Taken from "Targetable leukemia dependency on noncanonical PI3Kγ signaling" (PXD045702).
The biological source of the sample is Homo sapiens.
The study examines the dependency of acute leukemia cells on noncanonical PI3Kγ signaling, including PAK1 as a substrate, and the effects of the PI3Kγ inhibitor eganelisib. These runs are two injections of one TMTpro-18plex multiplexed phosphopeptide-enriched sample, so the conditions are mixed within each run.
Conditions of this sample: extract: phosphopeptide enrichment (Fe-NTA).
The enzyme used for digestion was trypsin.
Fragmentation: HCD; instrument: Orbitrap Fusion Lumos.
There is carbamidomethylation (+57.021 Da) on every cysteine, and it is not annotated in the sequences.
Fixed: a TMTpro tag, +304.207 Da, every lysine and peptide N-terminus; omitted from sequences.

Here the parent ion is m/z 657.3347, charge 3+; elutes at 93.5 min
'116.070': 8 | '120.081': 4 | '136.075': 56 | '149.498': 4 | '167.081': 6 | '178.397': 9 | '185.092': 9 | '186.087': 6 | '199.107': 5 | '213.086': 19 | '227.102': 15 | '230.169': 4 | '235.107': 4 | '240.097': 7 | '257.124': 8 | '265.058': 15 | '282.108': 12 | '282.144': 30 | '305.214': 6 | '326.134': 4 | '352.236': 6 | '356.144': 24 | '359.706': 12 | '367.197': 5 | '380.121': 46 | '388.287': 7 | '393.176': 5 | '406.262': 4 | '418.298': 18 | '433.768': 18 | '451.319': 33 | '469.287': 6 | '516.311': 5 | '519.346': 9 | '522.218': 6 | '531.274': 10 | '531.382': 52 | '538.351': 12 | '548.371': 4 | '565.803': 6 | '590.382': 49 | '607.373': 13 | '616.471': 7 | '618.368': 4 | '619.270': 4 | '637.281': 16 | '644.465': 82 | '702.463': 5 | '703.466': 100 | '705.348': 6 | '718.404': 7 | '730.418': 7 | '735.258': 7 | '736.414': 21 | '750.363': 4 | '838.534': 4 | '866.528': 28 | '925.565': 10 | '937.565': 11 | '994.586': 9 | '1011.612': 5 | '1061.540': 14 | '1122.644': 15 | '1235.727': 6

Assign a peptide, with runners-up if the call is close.
1) TLALYAGQLPEEPS[Phospho]P [0.99]

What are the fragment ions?
703.466,b4
136.075,imm. Y
590.382,b3
380.121,y3
282.144,y3-H3PO4
866.528,b5
356.144,internal PEE
637.281,y6-H3PO4
1122.644,b8
227.102,internal PE
265.058,y2-H2O
937.565,b6
519.346,b2
994.586,b7
185.092,y2-H3PO4
257.124,internal AGQ
116.070,y1
735.258,y6
1235.727,b9
305.214,whole tag
186.087,internal GQ
199.107,internal PE-CO
406.262,b1
838.534,a5
235.107,internal YA
750.363,y7-H3PO4